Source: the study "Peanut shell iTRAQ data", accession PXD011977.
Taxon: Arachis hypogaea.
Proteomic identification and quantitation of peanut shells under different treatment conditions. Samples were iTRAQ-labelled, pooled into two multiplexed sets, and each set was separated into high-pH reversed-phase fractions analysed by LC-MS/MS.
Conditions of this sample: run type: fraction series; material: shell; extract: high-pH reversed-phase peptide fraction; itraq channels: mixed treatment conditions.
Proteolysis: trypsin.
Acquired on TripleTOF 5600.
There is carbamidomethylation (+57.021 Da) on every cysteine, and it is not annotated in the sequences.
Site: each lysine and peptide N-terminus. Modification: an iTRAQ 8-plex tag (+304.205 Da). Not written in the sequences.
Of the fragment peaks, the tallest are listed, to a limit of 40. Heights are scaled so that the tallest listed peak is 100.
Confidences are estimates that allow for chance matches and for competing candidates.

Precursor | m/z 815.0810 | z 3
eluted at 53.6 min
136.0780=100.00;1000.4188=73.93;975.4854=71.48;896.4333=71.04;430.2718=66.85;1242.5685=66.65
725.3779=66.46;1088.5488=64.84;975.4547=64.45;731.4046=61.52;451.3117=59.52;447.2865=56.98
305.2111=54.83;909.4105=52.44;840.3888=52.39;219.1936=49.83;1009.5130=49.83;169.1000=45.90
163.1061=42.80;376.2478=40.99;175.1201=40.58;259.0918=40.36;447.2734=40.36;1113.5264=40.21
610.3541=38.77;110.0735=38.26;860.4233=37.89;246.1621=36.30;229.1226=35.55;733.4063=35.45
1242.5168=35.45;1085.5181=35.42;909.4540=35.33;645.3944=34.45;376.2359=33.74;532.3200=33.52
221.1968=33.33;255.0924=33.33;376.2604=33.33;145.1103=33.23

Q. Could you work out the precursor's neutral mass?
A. (m/z − 1.00728) × 3 = 2442.221 Da.

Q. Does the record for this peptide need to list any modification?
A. No.

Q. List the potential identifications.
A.
* AAYDDCLELLDESVDAIAR [secure]

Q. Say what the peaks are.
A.
m/z 175.1201: y1
m/z 430.2718: y4
m/z 731.4046: y7
m/z 975.4854: y9
m/z 1088.5488: y10
m/z 376.2478: b1
m/z 447.2865: b2
m/z 610.3541: b3
m/z 725.3779: b4
m/z 840.3888: b5
m/z 1000.4188: b6
m/z 1113.5264: b7
m/z 1242.5685: b8
m/z 1085.5181: a7
m/z 136.0780: imm(Y)
m/z 305.2111: tag ion

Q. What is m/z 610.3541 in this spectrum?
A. What appears at m/z 610.3541 is b3, namely the first 3 residues (AAY), charge 1+.

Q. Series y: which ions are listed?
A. y1, y4, y7, y9 and y10.